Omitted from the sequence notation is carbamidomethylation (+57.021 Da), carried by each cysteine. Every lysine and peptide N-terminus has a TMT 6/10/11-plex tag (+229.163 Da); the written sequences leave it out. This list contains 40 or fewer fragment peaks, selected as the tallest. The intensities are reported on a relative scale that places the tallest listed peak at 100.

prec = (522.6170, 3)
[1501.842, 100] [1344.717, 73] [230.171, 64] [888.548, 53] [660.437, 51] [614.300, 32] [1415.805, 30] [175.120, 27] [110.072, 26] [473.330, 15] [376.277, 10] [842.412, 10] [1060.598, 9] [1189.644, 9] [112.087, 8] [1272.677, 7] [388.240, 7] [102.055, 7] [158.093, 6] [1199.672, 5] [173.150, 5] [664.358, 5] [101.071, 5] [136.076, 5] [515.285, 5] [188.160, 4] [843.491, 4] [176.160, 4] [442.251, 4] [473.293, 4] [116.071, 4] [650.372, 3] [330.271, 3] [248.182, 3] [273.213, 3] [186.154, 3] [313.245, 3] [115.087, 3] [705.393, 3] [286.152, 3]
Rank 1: M[Oxidation]EGDIDKQR, probability 99%
PTMs: oxidation on M1
Chemical formula: C59[13C]8H114N16[15N]2O22S
Theoretical neutral mass: 1564.8285 Da
Mass error: +0.4 ppm
Matched intensity: 48%
Protein: Ganglioside-induced differentiation-associated protein 2 (GDAP2, Q9NXN4)
Protein's organism: Homo sapiens
Peak assignments:
175.12	y1
660.44	y3
388.24	y4²⁺
888.55	y5
1060.60	y7
1189.64	y8
158.09	y1-NH3
286.15	y2-NH3
442.25	b2-CH4SO
614.30	b4-CH4SO
842.41	b6-CH4SO
1199.67	b7-CH4SO
101.07	imm. Q
102.06	imm. E
112.09	imm. R-NH3
230.17	intact tag

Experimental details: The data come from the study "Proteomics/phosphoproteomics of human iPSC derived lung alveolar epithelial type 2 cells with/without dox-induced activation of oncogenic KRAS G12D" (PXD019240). Source species: Homo sapiens. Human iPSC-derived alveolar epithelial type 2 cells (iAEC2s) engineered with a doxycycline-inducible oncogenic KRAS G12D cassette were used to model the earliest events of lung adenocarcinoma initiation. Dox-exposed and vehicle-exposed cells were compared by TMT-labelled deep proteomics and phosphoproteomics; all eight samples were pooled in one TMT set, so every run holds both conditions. The sample was digested using trypsin. Mass spectrometer: Q Exactive HF-X. Charge deconvolution was applied to those fragments whose charge was readable.